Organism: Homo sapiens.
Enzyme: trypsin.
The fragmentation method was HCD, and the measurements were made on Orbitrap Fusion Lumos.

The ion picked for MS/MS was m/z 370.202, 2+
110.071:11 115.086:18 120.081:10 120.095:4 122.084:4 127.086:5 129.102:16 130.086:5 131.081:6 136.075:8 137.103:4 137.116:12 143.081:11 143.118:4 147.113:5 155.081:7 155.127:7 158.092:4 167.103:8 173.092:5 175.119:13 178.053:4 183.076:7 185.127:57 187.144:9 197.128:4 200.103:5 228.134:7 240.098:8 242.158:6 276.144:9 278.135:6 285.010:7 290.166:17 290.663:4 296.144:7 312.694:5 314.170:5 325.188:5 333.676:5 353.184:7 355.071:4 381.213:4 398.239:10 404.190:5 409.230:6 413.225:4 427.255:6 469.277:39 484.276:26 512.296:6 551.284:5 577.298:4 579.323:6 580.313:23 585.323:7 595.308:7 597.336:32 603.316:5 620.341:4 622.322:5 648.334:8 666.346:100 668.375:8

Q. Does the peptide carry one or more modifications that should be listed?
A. Yes, the following: a heavy SILAC label on R7.

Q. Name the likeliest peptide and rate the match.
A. ASPGLER(+10) (prob. 98%)

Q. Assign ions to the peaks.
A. 131.081 (a2) | 185.127 (y1) | 228.134 (a3) | 314.170 (y2) | 427.255 (y3) | 484.276 (y4)